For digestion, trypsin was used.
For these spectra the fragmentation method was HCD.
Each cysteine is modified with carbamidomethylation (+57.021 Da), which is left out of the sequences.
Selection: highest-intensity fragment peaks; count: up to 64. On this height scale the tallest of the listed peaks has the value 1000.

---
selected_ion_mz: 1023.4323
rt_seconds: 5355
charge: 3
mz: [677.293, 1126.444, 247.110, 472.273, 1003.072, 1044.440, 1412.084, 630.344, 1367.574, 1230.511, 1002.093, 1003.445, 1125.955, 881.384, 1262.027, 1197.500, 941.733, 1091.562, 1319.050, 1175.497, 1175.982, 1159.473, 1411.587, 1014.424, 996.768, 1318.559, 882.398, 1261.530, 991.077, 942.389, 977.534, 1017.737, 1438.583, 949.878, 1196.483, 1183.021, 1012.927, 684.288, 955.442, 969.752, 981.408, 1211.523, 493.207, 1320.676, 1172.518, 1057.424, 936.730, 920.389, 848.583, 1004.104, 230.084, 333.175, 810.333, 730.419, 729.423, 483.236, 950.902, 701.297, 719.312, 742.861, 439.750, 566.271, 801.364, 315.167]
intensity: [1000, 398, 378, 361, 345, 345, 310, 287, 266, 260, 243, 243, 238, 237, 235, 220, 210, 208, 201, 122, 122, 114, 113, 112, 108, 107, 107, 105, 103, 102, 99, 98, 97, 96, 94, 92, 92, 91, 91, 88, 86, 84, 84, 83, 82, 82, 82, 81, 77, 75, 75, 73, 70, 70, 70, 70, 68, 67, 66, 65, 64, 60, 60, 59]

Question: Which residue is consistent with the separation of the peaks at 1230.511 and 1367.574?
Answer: Gap of 137.063 observed, consistent with residue mass 137.059 for histidine (H).

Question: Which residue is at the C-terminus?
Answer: Lysine, i.e. K.

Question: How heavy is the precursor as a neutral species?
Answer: The calculation (m/z − 1.00728) × 3 returns 3067.275 Da.

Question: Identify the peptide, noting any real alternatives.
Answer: VM[Oxidation]WNTAVHSEFMHDHADYGFPSCEGK, near certain, 99%

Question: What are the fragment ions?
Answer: b2 = 247.110, y3-H2O = 315.167, y3 = 333.175, b4-CH4SO = 483.236, y4 = 493.207, y6 = 677.293, y12++ = 684.288, b6-H2O = 701.297, b6 = 719.312, b7-NH3 = 801.364, y14++ = 810.333, y8 = 881.384, b8 = 955.442, p-CH4SO+++ = 1002.093, b17++ = 1012.927, y9 = 1044.440, y18++ = 1057.424, y19++ = 1125.955, y10 = 1159.473, y20++ = 1175.497, b20++ = 1196.483, y11 = 1230.511, y22++ = 1261.530, y22++ iso1 = 1262.027, y23++ = 1318.559, y23++ iso1 = 1319.050, y12 = 1367.574, y24++ = 1411.587, y24++ iso1 = 1412.084

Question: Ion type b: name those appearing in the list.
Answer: b2, b6, b8, b17 and b20.

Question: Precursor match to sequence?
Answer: The deviation from the calculated m/z of 1023.4302 is +2.1 ppm.

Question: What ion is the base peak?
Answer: m/z 677.293, ion y6, the last 6 residues (PSCEGK), charge 1+.